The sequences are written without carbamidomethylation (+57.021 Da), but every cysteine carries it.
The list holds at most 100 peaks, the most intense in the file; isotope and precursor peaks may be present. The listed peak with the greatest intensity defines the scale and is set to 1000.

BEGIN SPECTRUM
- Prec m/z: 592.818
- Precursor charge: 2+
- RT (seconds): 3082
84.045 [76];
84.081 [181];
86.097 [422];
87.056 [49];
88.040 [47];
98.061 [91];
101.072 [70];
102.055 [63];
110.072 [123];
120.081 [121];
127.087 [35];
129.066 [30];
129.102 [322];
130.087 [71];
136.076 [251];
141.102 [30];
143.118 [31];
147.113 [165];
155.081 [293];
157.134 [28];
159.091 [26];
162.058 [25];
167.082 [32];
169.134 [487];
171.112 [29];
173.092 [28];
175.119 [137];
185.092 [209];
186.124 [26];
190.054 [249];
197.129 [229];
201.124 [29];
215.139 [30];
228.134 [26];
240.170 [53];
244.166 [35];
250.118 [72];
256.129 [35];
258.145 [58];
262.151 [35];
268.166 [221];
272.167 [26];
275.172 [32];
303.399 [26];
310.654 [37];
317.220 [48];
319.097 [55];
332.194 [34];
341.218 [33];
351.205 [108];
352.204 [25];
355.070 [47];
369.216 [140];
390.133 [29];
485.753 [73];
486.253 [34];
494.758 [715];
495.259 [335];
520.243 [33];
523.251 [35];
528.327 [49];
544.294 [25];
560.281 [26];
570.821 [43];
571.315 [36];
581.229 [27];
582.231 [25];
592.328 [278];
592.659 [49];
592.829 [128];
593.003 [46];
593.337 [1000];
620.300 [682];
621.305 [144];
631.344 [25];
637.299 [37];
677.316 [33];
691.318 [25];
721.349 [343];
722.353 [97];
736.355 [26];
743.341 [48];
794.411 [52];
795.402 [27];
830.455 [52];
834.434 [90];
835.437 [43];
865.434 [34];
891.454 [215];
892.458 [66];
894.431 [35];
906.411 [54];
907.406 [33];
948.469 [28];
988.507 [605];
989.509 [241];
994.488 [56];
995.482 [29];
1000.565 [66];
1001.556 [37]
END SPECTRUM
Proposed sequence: PVPGITPSSSSR 0.99
PTMs: none; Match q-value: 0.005; Protein match: Transcription elongation factor SPT6 (SUPT6H, Q7KZ85); Observed mass: 1183.621 Da; Specificity: one end was not made by the enzyme; Order not shown by the fragments: none
Interpreted peaks: 175.119 = y1; 262.151 = y2; 523.251 = y5; 620.300 = y6; 310.654 = y6 2+; 721.349 = y7; 834.434 = y8; 891.454 = y9; 988.507 = y10; 494.758 = y10 2+; 544.294 = y11 2+; 197.129 = b2; 351.205 = b4; 485.753 = y10-H2O 2+; 169.134 = a2; 127.087 = internal-PG-CO; 143.118 = internal-GI-CO; 155.081 = internal-PG; 167.082 = internal-PS-H2O; 171.112 = internal-GI; 185.092 = internal-PS; 215.139 = internal-IT; 268.166 = internal-PGI; 369.216 = internal-PGIT; 86.097 = imm(L/I); 486.253 = y10-H2O 2+ 13C; 495.259 = y10 2+ 13C; 621.305 = y6 13C; 722.353 = y7 13C; 835.437 = y8 13C; 892.458 = y9 13C; 989.509 = y10 13C

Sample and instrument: The sample originates from Homo sapiens. Whole cell lysates pulled down with anti-Flag affinity gel; eluates run on SDS-PAGE, Coomassie-stained, all bands excised and in-gel digested; LC-MS/MS on Q Exactive HF; proteins searched against human UniProt at 1% FDR. Experimental condition: material: cells; extract: anti-Flag immunoprecipitation. Protein cleavage by trypsin. The mass spectrometer used was Q Exactive HF, with HCD as the fragmentation method.